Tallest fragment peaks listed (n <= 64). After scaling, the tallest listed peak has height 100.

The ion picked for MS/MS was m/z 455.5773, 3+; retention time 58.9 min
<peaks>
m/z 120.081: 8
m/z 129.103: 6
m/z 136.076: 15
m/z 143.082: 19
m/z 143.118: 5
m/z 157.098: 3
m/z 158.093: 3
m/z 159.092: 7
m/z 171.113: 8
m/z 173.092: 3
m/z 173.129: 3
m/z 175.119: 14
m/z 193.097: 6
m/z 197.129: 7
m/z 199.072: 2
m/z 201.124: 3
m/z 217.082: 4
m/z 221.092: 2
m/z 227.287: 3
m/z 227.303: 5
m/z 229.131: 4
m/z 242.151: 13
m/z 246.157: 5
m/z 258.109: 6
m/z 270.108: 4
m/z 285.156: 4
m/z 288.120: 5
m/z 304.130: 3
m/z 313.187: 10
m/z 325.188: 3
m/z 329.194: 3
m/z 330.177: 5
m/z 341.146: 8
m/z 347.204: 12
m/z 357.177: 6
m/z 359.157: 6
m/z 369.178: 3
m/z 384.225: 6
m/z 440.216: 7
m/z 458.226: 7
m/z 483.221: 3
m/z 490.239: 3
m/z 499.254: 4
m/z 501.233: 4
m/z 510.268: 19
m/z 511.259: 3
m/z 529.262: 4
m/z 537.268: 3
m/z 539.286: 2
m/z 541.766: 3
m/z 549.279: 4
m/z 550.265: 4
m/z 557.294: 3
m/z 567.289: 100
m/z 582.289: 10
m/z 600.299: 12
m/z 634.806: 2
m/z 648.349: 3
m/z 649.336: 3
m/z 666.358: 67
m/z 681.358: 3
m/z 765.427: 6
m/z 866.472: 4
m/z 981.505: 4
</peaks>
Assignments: 129.103 int VG-CO; 136.076 imm Y; 143.082 b2; 143.118 int AV-CO; 157.098 int VG; 158.093 y1-NH3; 171.113 int AV; 173.092 int TA; 173.129 int TV-CO; 175.119 y1; 193.097 int GY-CO; 199.072 int DT-H2O; 201.124 int TV; 217.082 int DT; 221.092 int GY; 229.131 y2-NH3; 242.151 b3; 246.157 y2; 258.109 int AAD; 270.108 int ADT-H2O; 288.120 int ADT; 313.187 b4; 329.194 y3-H2O; 330.177 y3-NH3; 347.204 y3; 357.177 int VAAD; 359.157 int AADT; 384.225 b5; 499.254 b6; 510.268 y4; 549.279 y5-H2O; 550.265 y5-NH3; 567.289 y5; 582.289 b7-H2O; 600.299 b7; 648.349 y6-H2O; 649.336 y6-NH3; 666.358 y6; 681.358 b8-H2O; 765.427 y7; 866.472 y8; 981.505 y9
Putative peptide: AAVAADTVVGYTAR
Confidence in the match: 99%
Other candidates: none in contention
Mods: none; Chemical formula: C59H97N17O20; Theoretical neutral mass: 1363.7096 Da; Intensity explained: 82%; Cleavages seen: 12 of 13; Precursor neutral mass: 1363.710 Da; Residues whose order the peaks leave open: none

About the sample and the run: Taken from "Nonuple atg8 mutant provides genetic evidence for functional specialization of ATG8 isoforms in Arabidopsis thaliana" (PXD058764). The sample material stems from Arabidopsis thaliana. Experimental condition: strain: Col-0; material: seedlings, 7-day-old; extract: streptavidin pull-down of biotinylated proteins, on-bead trypsin digest. Enzymatic digestion was performed using trypsin. Tandem mass spectra were obtained on Orbitrap Exploris 480 by means of HCD fragmentation.